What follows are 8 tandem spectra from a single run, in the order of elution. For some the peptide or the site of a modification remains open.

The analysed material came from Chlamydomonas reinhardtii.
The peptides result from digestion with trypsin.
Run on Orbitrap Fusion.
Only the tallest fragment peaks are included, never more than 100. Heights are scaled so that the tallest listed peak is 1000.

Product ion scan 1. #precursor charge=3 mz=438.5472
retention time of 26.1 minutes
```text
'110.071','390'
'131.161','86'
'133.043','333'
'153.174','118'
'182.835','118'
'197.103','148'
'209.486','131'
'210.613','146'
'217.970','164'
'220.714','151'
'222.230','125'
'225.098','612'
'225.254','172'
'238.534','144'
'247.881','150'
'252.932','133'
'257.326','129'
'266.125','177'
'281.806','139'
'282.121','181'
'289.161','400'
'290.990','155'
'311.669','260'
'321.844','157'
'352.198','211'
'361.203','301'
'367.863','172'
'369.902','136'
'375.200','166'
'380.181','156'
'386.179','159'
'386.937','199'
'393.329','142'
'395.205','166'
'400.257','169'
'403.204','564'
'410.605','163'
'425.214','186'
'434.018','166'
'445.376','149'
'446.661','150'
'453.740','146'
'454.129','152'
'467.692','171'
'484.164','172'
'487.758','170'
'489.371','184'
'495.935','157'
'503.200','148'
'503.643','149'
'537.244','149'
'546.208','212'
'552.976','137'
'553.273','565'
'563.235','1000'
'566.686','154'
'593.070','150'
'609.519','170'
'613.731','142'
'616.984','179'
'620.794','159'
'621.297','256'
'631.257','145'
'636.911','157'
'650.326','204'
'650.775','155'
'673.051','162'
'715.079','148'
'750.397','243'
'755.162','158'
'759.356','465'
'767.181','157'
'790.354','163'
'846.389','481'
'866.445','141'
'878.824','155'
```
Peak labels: nothing assigned
Putative peptide: no peptide assigned

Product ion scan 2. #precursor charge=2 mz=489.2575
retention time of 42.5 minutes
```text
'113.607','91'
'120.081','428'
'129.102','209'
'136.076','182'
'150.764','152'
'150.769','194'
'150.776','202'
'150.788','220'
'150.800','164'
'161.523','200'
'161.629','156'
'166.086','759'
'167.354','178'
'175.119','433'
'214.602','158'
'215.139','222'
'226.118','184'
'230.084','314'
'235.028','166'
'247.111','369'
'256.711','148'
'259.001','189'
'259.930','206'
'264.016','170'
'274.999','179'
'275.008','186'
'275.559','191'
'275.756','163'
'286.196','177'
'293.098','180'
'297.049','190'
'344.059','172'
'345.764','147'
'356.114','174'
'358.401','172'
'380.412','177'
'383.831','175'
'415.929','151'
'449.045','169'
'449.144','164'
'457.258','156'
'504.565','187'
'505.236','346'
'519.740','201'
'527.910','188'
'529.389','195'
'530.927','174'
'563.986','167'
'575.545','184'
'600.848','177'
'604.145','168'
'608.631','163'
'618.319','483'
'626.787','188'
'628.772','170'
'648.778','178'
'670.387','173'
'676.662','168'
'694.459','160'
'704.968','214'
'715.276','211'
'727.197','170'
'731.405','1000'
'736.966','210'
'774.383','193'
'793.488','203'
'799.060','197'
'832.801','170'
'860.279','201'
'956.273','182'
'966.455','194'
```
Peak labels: 175.119 = y1 +R, 505.236 = y4 +SQD, 618.319 = y5 +L, 731.405 = y6 +I, 247.111 = b2 +VM[Oxidation], 457.258 = parent-CH4SO++
Putative peptide: VM[Oxidation]ILSQDR
Probability: 75%
Not ruled out: other - 25%

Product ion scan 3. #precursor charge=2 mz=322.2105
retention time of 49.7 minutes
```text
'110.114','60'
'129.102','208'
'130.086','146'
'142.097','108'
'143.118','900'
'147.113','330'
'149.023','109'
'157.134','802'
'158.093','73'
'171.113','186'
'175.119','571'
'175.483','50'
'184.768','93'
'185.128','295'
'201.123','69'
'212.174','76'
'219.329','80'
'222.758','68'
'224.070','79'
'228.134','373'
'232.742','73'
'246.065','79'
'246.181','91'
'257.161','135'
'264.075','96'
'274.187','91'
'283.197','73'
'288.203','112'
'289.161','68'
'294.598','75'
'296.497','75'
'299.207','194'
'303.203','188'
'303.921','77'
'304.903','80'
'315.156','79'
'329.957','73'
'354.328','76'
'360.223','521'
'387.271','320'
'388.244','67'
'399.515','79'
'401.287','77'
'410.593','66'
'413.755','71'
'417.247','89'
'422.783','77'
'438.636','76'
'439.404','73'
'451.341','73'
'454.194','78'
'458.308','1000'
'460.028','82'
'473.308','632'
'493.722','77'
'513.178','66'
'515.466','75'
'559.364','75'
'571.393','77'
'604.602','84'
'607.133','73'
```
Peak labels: 147.113 = y1 +K, 246.181 = y2 +V, 303.203 = y3 +G, 360.223 = y4 +G, 473.308 = y5 +L, 171.113 = b2 +GL, 129.102 = y1-H2O, 130.086 = y1-NH3, 143.118 = a2, 228.134 = internal-LGG
Putative peptide: GLLGGVK
Probability: 85%
Not ruled out: other - 15%
Modified residues: none | Chemical formula: C29H54N8O8 | Precursor error: -0.0 ppm | Protein match: Thioredoxin reductase (CHLRE_07g355600v5, A0A2K3DLM9)

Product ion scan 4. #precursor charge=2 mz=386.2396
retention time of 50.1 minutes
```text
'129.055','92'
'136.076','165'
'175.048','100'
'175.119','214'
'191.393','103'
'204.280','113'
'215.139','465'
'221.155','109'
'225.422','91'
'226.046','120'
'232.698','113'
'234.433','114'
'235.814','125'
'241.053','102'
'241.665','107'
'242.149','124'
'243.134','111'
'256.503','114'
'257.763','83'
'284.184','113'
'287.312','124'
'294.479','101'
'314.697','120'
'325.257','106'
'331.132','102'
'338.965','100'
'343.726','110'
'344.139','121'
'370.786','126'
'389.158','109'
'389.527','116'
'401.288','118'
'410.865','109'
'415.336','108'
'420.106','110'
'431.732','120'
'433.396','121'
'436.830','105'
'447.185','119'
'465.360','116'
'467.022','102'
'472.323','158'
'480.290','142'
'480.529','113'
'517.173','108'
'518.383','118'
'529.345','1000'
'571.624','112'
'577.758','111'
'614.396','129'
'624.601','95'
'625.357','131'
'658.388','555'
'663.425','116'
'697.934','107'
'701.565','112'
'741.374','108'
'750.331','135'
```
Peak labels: 175.119 = y1 +R, 401.288 = y3 +IL, 472.323 = y4 +A, 529.345 = y5 +G, 658.388 = y6 +E, 243.134 = b2 +LE, 215.139 = a2, 242.149 = internal-GAI
Putative peptide: LEGAILR
Probability: 85%
Not ruled out: other - 15%
Modified residues: none | Chemical formula: C34H62N10O10 | Precursor error: -0.5 ppm | Protein match: 26S proteasome non-ATPase regulatory subunit 1 homolog (CHLRE_17g727950v5, A0A2K3CQS9)

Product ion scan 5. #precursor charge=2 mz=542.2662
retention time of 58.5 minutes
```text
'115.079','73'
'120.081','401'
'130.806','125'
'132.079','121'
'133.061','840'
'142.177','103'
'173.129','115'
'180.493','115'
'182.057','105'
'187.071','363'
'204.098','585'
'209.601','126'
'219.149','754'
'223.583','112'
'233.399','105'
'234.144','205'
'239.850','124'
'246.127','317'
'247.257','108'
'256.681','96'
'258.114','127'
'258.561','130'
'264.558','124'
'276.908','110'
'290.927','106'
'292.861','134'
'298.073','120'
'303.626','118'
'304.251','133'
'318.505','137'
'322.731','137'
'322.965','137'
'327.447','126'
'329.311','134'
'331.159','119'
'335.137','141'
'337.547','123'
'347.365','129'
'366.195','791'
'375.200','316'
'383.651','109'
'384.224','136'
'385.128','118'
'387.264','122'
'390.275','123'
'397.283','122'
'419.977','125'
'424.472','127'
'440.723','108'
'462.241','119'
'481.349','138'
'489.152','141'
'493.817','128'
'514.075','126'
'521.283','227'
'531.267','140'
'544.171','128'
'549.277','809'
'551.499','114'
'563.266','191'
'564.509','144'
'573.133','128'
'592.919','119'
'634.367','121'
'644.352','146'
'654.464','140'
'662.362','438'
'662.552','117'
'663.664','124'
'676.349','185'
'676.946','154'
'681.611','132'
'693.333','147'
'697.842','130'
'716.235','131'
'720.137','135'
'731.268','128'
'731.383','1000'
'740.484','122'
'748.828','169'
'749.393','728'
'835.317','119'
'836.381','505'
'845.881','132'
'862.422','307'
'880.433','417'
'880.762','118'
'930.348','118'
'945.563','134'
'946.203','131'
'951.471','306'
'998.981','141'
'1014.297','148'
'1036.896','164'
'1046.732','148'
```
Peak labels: nothing assigned
Putative peptide: unidentified

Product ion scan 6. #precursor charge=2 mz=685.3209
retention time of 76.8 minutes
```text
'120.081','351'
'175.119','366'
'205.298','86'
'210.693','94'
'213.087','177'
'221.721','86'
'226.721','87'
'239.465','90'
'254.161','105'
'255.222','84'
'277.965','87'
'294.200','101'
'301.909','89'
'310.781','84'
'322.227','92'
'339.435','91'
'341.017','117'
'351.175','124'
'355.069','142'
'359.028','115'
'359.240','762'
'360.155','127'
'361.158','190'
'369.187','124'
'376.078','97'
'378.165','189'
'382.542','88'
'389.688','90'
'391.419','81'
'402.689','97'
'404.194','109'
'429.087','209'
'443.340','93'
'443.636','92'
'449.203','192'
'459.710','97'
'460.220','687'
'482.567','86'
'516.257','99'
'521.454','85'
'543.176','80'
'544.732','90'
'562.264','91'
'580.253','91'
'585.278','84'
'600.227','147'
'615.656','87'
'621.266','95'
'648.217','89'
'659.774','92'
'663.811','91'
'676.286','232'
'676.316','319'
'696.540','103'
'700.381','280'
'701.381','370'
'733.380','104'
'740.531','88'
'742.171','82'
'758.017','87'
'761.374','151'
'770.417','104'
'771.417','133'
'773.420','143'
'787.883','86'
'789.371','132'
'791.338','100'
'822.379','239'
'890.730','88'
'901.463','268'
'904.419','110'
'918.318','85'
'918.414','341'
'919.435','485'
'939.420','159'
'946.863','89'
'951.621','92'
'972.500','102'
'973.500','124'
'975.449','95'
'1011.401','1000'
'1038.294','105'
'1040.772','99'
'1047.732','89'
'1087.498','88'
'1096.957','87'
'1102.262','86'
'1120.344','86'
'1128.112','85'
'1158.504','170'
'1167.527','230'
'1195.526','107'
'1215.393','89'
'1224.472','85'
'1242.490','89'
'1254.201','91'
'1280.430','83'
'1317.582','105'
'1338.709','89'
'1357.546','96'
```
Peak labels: nothing assigned
Putative peptide: unidentified

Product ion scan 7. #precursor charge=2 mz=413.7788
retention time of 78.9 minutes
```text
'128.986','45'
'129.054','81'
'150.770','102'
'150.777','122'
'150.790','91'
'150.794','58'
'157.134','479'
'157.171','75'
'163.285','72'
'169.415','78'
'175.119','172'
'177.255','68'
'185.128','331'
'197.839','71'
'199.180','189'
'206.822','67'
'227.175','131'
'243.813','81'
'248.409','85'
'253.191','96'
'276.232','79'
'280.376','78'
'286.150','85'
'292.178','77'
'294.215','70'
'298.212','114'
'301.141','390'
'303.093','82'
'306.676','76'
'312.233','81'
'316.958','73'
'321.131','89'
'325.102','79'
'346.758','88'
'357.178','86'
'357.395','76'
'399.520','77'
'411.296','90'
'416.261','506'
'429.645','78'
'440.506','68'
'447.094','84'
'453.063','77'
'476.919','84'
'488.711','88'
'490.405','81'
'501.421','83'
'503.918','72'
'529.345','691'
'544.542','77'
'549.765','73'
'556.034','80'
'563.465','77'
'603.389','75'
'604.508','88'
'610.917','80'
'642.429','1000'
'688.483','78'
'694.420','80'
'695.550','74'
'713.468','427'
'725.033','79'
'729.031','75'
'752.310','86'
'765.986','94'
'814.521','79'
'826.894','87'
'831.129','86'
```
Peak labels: 175.119 = y1 +R, 416.261 = y3 +LQ, 529.345 = y4 +L, 642.429 = y5 +L, 713.468 = y6 +A, 185.128 = b2 +LA, 298.212 = b3 +L, 411.296 = b4 +L, 286.150 = y2-NH3, 157.134 = a2, 199.180 = internal-LL-CO, 227.175 = internal-LL
Putative peptide: LALLLQR
Probability: 80%
Not ruled out: other - 20%

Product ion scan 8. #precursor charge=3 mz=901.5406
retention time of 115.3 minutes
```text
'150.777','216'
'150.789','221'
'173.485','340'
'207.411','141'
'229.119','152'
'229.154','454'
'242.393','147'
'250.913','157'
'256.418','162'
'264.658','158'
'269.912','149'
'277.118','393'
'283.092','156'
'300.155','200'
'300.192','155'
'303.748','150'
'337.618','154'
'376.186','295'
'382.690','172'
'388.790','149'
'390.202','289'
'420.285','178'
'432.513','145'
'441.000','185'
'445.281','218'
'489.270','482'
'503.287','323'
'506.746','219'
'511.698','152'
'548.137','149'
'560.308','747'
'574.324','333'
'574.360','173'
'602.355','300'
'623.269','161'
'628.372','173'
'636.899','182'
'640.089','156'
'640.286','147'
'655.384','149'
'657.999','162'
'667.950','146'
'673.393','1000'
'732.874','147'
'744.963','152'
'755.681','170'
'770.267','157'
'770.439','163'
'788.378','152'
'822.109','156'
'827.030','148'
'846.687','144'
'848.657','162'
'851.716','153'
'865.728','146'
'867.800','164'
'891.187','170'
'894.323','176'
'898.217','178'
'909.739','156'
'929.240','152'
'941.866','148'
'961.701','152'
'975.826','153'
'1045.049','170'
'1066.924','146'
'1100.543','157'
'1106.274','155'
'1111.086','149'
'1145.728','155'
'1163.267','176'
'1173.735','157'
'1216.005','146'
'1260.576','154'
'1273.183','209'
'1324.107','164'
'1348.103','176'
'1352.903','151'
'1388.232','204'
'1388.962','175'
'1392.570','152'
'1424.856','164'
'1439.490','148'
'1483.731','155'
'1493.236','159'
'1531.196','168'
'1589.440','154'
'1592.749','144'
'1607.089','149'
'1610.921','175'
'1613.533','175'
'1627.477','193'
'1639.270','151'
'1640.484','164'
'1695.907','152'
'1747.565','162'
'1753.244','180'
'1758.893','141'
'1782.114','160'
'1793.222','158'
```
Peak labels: nothing assigned
Putative peptide: unknown